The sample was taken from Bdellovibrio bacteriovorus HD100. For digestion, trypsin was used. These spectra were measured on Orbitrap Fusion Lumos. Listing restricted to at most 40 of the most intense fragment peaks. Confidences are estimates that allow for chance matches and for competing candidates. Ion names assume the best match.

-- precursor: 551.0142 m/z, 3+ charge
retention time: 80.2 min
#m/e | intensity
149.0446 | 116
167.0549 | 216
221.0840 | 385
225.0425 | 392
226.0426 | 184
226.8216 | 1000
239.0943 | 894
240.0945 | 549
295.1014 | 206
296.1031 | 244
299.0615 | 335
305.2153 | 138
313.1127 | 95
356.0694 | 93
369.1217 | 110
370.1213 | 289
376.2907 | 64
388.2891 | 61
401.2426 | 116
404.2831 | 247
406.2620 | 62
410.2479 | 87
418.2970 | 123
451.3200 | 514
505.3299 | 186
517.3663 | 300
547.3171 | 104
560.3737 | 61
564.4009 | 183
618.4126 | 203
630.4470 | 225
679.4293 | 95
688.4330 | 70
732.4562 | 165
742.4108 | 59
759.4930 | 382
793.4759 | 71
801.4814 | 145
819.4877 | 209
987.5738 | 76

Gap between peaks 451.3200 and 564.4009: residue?
The peaks are 113.0809 apart, matching leucine or isoleucine (L/I) with residue mass 113.0841.

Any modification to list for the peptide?
Reportable modification: yes; a TMTpro tag on the N-terminus and a TMTpro tag on K9.

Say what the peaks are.
451.3200 [y1], 564.4009 [y2], 679.4293 [y3], 793.4759 [y4], 404.2831 [b1], 517.3663 [b2], 630.4470 [b3], 759.4930 [b4], 376.2907 [a1], 305.2153 [cleaved tag]

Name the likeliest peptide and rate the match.
(+304.21)-VILEVNDLK(+304.21)
Probability correct: 99%

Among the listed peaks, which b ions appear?
b1, b2, b3 and b4.